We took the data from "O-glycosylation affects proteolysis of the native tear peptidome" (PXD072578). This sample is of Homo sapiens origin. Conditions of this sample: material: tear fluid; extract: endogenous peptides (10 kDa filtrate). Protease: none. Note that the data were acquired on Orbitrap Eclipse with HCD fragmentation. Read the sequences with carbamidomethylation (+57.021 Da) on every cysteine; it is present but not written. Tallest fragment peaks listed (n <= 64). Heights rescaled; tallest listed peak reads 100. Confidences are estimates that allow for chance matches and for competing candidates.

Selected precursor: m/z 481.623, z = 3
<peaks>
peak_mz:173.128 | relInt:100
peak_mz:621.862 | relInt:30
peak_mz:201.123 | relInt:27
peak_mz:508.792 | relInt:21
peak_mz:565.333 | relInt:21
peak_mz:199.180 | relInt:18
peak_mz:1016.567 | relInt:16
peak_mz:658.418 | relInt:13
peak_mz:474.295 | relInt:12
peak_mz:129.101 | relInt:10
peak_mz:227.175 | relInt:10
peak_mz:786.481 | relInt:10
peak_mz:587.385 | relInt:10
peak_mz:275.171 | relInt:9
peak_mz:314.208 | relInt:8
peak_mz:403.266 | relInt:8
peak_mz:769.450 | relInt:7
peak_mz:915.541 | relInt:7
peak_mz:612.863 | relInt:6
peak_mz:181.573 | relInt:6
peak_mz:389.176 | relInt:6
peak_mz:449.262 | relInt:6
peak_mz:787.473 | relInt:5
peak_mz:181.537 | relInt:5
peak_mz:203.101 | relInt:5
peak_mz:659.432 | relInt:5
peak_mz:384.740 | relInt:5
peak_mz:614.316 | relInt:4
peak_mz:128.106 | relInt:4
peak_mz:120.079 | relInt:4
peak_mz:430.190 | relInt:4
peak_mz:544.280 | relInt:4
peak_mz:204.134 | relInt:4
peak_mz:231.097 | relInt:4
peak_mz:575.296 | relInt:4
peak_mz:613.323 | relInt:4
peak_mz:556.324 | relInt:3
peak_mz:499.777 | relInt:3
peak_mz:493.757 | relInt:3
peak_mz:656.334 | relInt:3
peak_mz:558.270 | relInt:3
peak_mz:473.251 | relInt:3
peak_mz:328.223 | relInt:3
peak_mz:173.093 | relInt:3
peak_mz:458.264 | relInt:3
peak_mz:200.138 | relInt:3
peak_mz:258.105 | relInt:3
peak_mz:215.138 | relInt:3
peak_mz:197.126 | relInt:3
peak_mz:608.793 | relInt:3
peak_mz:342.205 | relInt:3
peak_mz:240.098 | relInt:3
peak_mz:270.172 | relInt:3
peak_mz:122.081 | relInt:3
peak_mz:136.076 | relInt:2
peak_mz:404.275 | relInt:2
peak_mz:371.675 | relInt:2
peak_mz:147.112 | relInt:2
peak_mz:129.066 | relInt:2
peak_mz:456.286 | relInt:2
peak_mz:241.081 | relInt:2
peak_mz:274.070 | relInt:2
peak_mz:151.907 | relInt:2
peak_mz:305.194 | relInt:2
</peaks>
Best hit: SILLTEQALAKAGK
Est. probability: 0.99
Other contenders: -
PTMs: none; Calculated monoisotopic mass: 1441.8504 Da; Intensity explained: 73%; Bond coverage: 12 of 13; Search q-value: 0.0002; Species: Homo sapiens; Neutral mass: 1441.847 Da
Peak annotations:
<peaks>
peak_mz:173.128 | relInt:100 | id:a2
peak_mz:621.862 | relInt:30 | id:?
peak_mz:201.123 | relInt:27 | id:b2
peak_mz:508.792 | relInt:21 | id:y10²⁺
peak_mz:565.333 | relInt:21 | id:y11²⁺
peak_mz:199.180 | relInt:18 | id:internal IL-CO
peak_mz:1016.567 | relInt:16 | id:y10
peak_mz:658.418 | relInt:13 | id:y7
peak_mz:474.295 | relInt:12 | id:y5
peak_mz:129.101 | relInt:10 | id:y1-H2O
peak_mz:227.175 | relInt:10 | id:internal IL
peak_mz:786.481 | relInt:10 | id:y8
peak_mz:587.385 | relInt:10 | id:y6
peak_mz:275.171 | relInt:9 | id:y3
peak_mz:314.208 | relInt:8 | id:b3
peak_mz:403.266 | relInt:8 | id:y4
peak_mz:769.450 | relInt:7 | id:y8-NH3
peak_mz:915.541 | relInt:7 | id:y9
peak_mz:612.863 | relInt:6 | id:y12-H2O²⁺
peak_mz:181.573 | relInt:6 | id:?
peak_mz:389.176 | relInt:6 | id:?
peak_mz:449.262 | relInt:6 | id:y9-H2O²⁺
peak_mz:787.473 | relInt:5 | id:?
peak_mz:181.537 | relInt:5 | id:?
peak_mz:203.101 | relInt:5 | id:internal TE-CO
peak_mz:659.432 | relInt:5 | id:?
peak_mz:384.740 | relInt:5 | id:?
peak_mz:614.316 | relInt:4 | id:?
peak_mz:128.106 | relInt:4 | id:?
peak_mz:120.079 | relInt:4 | id:?
peak_mz:430.190 | relInt:4 | id:internal TEQA
peak_mz:544.280 | relInt:4 | id:?
peak_mz:204.134 | relInt:4 | id:y2
peak_mz:231.097 | relInt:4 | id:internal TE
peak_mz:575.296 | relInt:4 | id:?
peak_mz:613.323 | relInt:4 | id:?
peak_mz:556.324 | relInt:3 | id:y11-H2O²⁺
peak_mz:499.777 | relInt:3 | id:y10-H2O²⁺
peak_mz:493.757 | relInt:3 | id:?
peak_mz:656.334 | relInt:3 | id:?
peak_mz:558.270 | relInt:3 | id:?
peak_mz:473.251 | relInt:3 | id:?
peak_mz:328.223 | relInt:3 | id:internal LLT
peak_mz:173.093 | relInt:3 | id:?
peak_mz:458.264 | relInt:3 | id:y9²⁺
peak_mz:200.138 | relInt:3 | id:internal AK
peak_mz:258.105 | relInt:3 | id:?
peak_mz:215.138 | relInt:3 | id:internal LT
peak_mz:197.126 | relInt:3 | id:internal LT-H2O
peak_mz:608.793 | relInt:3 | id:?
peak_mz:342.205 | relInt:3 | id:?
peak_mz:240.098 | relInt:3 | id:?
peak_mz:270.172 | relInt:3 | id:?
peak_mz:122.081 | relInt:3 | id:?
peak_mz:136.076 | relInt:2 | id:?
peak_mz:404.275 | relInt:2 | id:?
peak_mz:371.675 | relInt:2 | id:?
peak_mz:147.112 | relInt:2 | id:y1
peak_mz:129.066 | relInt:2 | id:internal AG
peak_mz:456.286 | relInt:2 | id:?
peak_mz:241.081 | relInt:2 | id:?
peak_mz:274.070 | relInt:2 | id:?
peak_mz:151.907 | relInt:2 | id:?
peak_mz:305.194 | relInt:2 | id:?
</peaks>